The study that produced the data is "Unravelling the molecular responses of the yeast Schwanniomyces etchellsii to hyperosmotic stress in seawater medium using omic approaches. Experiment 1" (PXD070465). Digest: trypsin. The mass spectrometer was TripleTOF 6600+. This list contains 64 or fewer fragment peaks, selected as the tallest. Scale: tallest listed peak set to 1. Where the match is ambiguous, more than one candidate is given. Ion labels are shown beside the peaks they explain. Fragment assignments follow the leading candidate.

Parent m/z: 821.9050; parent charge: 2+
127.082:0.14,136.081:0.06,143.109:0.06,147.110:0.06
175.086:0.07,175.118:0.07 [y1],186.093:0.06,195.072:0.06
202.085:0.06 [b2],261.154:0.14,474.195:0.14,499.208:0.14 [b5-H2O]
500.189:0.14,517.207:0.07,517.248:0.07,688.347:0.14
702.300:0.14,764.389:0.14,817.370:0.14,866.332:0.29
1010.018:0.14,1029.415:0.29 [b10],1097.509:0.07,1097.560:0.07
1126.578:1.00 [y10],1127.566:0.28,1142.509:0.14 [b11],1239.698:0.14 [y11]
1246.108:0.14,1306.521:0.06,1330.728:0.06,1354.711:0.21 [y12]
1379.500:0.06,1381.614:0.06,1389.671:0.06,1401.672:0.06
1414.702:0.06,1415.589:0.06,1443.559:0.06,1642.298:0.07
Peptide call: NSSDLPNDDALQVVR
ID confidence: highly likely, 90%
Modifications: none | Monoisotopic mass: 1641.7958 Da | Bond coverage: 7 of 14 | Neutral mass: 1641.795 Da